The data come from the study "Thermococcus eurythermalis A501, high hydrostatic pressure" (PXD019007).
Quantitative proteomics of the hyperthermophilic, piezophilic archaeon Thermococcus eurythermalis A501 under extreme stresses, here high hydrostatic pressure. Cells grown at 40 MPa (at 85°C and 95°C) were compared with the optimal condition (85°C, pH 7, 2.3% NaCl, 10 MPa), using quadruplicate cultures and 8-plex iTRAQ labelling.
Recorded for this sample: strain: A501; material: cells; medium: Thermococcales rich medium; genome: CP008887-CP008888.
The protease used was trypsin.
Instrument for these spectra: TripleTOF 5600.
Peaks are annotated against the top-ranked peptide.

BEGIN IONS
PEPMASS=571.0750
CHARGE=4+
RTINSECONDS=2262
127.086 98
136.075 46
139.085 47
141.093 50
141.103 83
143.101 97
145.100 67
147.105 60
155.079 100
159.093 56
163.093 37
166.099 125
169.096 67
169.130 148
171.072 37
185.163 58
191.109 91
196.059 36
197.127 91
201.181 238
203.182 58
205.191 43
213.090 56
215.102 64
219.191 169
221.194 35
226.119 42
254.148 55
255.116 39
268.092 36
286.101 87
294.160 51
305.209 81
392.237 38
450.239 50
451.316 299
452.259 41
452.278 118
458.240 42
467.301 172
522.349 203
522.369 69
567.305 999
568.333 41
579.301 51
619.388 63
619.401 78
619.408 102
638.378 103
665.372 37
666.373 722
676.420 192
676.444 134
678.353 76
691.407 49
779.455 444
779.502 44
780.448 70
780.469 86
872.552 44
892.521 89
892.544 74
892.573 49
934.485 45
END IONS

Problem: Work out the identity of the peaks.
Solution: internal GP-CO (127.086), internal PA-CO (141.103), internal GP (155.079), internal PA (169.096), internal PV (197.127), internal DV (215.102), internal GPA (226.119), internal PVG (254.148), intact tag (305.209), y(1) (451.316), b(1) (452.278), y(2) (522.349), b(2) (567.305), y(3) (619.408), a(3) (638.378), b(3) (666.373), y(4) (676.420), b(4) (779.455), y(6) (872.552), b(5) (892.544)

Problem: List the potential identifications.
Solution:
1. (itraq8)-FDVIIVDSTDPVGPAK(itraq8) [99%]

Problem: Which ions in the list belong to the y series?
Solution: y1, y2, y3, y4 and y6.